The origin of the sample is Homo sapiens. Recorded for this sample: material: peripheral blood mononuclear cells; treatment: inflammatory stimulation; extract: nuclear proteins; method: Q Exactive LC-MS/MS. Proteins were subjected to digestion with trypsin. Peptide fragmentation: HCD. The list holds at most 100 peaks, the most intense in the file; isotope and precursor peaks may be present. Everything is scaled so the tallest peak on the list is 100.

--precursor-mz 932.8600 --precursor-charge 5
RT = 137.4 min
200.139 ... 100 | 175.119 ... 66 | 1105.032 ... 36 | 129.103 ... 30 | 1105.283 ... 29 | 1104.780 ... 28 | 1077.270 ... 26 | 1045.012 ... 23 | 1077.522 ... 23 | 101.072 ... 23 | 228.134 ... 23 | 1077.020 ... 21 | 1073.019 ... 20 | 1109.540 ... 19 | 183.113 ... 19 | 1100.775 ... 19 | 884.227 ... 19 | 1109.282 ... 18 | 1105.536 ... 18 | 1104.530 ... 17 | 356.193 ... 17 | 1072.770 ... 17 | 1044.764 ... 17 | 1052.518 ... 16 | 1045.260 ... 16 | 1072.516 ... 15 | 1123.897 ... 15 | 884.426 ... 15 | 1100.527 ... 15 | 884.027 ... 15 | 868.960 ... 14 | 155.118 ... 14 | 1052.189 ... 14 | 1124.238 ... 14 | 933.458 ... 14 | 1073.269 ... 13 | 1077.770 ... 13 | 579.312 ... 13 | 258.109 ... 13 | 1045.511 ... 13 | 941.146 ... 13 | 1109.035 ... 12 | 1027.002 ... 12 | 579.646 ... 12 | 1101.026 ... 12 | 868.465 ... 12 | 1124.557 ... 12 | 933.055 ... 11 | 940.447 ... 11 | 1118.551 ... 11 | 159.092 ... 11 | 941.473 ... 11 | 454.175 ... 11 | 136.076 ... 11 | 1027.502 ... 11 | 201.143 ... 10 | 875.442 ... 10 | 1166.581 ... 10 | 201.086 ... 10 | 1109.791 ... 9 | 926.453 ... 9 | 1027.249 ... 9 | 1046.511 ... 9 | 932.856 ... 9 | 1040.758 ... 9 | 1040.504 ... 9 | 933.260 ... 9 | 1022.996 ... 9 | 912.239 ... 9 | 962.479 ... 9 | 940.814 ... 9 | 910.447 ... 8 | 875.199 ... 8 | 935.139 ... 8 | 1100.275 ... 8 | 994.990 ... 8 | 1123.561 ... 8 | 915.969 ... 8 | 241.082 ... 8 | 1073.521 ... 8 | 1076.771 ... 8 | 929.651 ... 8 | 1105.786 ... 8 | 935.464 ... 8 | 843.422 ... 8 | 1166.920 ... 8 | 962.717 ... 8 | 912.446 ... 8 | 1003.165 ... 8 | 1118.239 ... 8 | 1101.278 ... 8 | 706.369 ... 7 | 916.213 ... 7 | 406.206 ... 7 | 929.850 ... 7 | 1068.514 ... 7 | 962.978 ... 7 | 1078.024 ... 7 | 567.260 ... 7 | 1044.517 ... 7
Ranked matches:
1. NLQEAEEWYKSKFADLSEAANRNNDALRQAKQESTEYRR via the M+1 peak | 80%
2. anything else | 20%
Explained peaks: 175.119 (y1+ +R), 406.206 (y6++), 940.447 (y7+ +E), 1068.514 (y8+ +Q), 868.465 (y14++), 579.312 (y14+++), 940.814 (y24+++), 1123.561 (y29+++), 228.134 (b2+ +NL), 356.193 (b3+ +Q), 706.369 (y5-H2O+), 1166.581 (y19-NH3++), 200.139 (a2+), 101.072 (imm Q), 136.076 (imm Y), 159.092 (imm W), 201.143 (a2+ M+1), 579.646 (y14+++ M+1), 868.960 (y14++ M+1), 941.146 (y24+++ M+1), 941.473 (y24+++ M+2), 1123.897 (y29+++ M+1), 1124.238 (y29+++ M+2)